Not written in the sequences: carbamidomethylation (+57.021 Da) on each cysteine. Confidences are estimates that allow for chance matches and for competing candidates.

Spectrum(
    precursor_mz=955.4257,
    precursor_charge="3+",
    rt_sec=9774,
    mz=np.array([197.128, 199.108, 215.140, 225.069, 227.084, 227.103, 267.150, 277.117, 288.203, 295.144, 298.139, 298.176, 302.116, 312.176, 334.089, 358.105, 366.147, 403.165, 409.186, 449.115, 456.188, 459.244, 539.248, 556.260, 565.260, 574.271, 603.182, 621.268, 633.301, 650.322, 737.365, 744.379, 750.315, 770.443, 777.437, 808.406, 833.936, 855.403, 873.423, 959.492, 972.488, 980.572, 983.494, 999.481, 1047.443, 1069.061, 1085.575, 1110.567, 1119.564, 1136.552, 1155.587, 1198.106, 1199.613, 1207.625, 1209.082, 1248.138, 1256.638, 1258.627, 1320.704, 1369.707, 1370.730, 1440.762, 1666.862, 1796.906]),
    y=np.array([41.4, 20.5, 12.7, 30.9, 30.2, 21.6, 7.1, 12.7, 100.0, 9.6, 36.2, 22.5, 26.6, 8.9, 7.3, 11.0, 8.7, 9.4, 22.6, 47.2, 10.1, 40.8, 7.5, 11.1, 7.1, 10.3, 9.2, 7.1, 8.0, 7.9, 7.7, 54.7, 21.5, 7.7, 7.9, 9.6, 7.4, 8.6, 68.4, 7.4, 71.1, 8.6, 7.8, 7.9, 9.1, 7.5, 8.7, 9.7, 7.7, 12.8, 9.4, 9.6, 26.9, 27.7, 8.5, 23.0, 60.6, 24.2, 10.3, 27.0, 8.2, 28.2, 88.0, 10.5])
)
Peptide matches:
* [Acetyl]-MCDPGM[Oxidation]TAFEPEALGNLVEGLDFHR	55%
* [Acetyl]-MCDP[Oxidation]GMTAFEPEALGNLVEGLDFHR	35%
Too few site-determining ions to place the modification firmly.
Protein: Calcium/calmodulin-dependent protein kinase type II subunit alpha (Camk2a, P11798); Taxon: Mus musculus; Measured neutral mass: 2863.255 Da
Labelled peaks for the first candidate: 1666.862: y15, 972.488: y8, 873.423: y7, 1256.638: y11, 744.379: y6, 449.115: b3, 459.244: y3, 298.139: int. PEA, 1440.762: y13, 1369.707: y12, 1199.613: y10, 302.116: int. PGM[Oxidation], 227.103: int. EP, 199.108: int. EP-CO, 277.117: int. FE, 556.260: y4-H2O, 574.271: y4, 403.165: int. PGM[Oxidation]T, 603.182: b5, 312.176: y2, 1085.575: y9, 855.403: y7-H2O, 833.936: y15++, 334.089: b2, 621.268: int. PGM[Oxidation]TAF

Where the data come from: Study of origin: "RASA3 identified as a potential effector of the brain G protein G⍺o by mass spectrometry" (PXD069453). The biological source of the sample is Mus musculus. The proteins had been digested by trypsin. Acquisition instrument: Q Exactive Plus.